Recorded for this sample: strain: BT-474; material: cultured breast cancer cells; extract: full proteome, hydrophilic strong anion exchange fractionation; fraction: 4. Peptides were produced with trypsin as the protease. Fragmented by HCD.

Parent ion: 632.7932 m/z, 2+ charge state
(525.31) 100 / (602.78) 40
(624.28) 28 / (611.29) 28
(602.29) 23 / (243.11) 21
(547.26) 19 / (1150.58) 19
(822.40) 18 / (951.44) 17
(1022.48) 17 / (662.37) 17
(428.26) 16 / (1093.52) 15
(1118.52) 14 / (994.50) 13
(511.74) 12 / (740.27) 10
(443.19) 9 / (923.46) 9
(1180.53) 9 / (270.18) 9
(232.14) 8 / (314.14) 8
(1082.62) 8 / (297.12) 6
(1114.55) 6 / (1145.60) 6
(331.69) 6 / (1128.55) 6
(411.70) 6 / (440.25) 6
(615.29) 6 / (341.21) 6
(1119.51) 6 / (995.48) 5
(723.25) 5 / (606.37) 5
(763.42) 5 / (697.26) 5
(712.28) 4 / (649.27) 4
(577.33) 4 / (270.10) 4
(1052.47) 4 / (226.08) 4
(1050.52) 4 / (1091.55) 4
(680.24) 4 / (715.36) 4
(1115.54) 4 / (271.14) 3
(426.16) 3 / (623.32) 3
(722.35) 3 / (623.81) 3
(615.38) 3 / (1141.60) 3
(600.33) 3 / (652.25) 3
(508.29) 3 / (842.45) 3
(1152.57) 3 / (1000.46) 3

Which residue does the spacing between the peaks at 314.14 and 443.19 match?
Delta = 129.05; match: glutamate (E) (residue mass 129.04).

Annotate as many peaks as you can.
226.08 -> b2-NH3, 232.14 -> y2, 243.11 -> b2, 297.12 -> b3-NH3, 314.14 -> b3, 331.69 -> y6++, 411.70 -> y7++, 426.16 -> b4-NH3, 428.26 -> y4, 443.19 -> b4, 508.29 -> y5-NH3, 511.74 -> y9++, 525.31 -> y5, 547.26 -> y10++, 624.28 -> prec-NH3++, 662.37 -> y6, 712.28 -> a6, 723.25 -> b6-NH3, 740.27 -> b6, 822.40 -> y7, 951.44 -> y8, 1022.48 -> y9, 1093.52 -> y10

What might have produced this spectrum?
[+43.0058]-QAAEC[+57.0215]HPPVGR (0.99)

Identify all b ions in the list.
b2, b3, b4 and b6.